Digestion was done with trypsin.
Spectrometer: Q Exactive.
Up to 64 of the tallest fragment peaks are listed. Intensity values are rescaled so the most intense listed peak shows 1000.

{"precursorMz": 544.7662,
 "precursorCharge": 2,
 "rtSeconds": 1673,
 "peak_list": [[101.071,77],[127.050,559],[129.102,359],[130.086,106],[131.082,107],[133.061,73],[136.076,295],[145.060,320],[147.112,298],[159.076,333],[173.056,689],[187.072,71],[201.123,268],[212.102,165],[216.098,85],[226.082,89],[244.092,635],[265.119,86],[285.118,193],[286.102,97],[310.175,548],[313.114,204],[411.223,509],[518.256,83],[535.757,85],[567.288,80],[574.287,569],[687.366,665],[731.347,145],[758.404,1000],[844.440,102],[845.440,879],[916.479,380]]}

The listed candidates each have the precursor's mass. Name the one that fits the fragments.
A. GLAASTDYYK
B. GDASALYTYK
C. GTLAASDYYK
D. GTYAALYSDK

B
Count of matched b and y ions: 2 for A, 10 for B, 3 for C and 2 for D.

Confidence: 99%
Fragment ions: y1-H2O 129.10, y1-NH3 130.09, internal-AS-CO 131.08, Y immonium 136.08, a2 145.06, y1 147.11, internal-AS 159.08, b2 173.06, internal-DA 187.07, a3 216.10, b3-H2O 226.08, b3 244.09, internal-YT 265.12, y2 310.18, b4-H2O 313.11, y3 411.22, p-H2O++ 535.76, y4 574.29, y5 687.37, y6 758.40, y7 845.44, y8 916.48